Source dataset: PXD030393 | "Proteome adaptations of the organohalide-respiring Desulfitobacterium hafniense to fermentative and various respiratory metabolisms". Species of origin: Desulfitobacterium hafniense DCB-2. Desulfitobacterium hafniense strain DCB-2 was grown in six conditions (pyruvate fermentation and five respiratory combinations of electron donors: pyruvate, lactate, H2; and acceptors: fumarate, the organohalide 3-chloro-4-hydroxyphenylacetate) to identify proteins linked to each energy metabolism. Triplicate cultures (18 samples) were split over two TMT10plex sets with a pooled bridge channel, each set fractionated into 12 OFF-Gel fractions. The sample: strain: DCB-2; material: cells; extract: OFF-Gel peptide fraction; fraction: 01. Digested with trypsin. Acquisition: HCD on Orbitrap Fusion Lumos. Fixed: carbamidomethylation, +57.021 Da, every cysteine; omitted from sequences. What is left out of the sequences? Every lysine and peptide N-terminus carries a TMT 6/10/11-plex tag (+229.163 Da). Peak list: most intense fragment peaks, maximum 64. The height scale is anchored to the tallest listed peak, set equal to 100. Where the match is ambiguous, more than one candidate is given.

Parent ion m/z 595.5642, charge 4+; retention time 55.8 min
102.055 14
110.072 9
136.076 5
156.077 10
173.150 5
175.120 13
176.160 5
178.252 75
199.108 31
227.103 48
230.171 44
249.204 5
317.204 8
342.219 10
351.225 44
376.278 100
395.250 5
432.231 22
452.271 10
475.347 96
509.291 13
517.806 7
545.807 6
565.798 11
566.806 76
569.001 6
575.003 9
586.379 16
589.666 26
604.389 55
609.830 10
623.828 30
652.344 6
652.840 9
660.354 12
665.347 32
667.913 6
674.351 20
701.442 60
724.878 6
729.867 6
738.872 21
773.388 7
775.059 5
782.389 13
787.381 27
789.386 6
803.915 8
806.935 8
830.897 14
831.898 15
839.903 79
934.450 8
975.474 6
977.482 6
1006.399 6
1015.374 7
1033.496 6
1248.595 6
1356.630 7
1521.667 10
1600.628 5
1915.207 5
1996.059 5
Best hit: SDKNNDGGTESDPEVK [near certain]
Modifications: only the fixed ones | Calculated monoisotopic mass: 2378.2170 Da | Mass error: +4.5 ppm | Bonds covered: 14 of 15 | Taxon: Desulfitobacterium hafniense | Precursor neutral mass: 2378.228 Da | Residues whose order the peaks leave open: none
Marked peaks: E immonium = 102.055; internal PE-CO = 199.108; internal PE = 227.103; tag ion = 230.171; b1 = 317.204; y4-H2O++ = 342.219; y4++ = 351.225; y1 = 376.278; b3++ = 395.250; b2 = 432.231; b4++ = 452.271; y2 = 475.347; b5++ = 509.291; b6++ = 566.806; y3-H2O = 586.379; y3 = 604.389; b8++ = 623.828; b9-H2O++ = 665.347; b9++ = 674.351; y4 = 701.442; b10-H2O++ = 729.867; b10++ = 738.872; b11-H2O++ = 773.388; b11++ = 782.389; b12-H2O++ = 830.897; b12++ = 839.903